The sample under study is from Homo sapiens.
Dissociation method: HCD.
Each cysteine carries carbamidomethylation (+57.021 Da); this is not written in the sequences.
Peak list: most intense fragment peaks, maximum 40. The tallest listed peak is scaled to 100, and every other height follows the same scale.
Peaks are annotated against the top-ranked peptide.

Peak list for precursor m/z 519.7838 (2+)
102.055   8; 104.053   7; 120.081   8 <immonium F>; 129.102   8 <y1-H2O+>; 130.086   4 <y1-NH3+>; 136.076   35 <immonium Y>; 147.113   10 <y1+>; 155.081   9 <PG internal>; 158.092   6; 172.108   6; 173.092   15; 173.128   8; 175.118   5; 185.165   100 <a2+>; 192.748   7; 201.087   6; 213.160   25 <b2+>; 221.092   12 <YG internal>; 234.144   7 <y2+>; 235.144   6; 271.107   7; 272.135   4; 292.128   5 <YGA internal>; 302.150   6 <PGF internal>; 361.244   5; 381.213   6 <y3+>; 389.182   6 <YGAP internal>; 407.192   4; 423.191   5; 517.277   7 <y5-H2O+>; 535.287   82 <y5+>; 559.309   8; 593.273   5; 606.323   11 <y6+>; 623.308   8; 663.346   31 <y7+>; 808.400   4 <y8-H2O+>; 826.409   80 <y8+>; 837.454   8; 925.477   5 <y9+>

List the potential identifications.
LVYGAPGFSK
Certainty: 0.99
Alternative assignments: none found

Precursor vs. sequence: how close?
The theoretical m/z is 519.7846, which gives an error of -1.5 ppm.

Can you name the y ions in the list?
y1, y2, y3, y5, y6, y7, y8 and y9.

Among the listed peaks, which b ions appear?
b2.